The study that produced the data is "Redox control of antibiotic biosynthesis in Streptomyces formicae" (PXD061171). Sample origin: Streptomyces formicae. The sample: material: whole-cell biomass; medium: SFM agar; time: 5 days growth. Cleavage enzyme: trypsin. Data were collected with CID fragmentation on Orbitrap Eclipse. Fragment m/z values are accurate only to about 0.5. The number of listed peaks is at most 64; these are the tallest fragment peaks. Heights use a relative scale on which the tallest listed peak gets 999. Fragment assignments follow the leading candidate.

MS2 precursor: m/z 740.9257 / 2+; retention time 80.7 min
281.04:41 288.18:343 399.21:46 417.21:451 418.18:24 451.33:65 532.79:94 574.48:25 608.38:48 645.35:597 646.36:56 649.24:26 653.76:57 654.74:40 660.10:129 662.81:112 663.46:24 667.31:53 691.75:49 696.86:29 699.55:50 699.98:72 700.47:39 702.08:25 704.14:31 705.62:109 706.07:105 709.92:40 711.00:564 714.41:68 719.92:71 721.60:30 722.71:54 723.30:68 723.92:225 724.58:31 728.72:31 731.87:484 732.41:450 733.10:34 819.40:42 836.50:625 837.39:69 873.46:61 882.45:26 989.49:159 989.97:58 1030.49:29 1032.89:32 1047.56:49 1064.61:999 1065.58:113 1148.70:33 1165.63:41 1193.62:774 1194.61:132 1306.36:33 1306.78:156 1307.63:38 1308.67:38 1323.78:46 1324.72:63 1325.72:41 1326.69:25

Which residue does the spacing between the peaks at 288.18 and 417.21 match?
The gap is 129.03, which matches glutamate (E), residue mass 129.04.

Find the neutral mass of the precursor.
Applying (m/z − 1.00728) × 2 yields 1479.837 Da.

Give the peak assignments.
{"288.18": "y2", "399.21": "y3-H2O", "417.21": "y3", "418.18": "y3 13C", "532.79": "b6^2", "608.38": "b2", "645.35": "y5", "646.36": "y5 13C", "721.60": "b3", "731.87": "p-H2O^2", "819.40": "b4-NH3", "836.50": "b4", "837.39": "b4 13C", "873.46": "y7", "1047.56": "b6-NH3", "1064.61": "b6", "1065.58": "b6 13C", "1165.63": "a7", "1193.62": "b7", "1194.61": "b7 13C", "1306.78": "b8", "1307.63": "b8 13C"}

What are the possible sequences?
(+304.21)-FRLDLDELR, very strong

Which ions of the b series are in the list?
b2, b3, b4, b6, b7 and b8.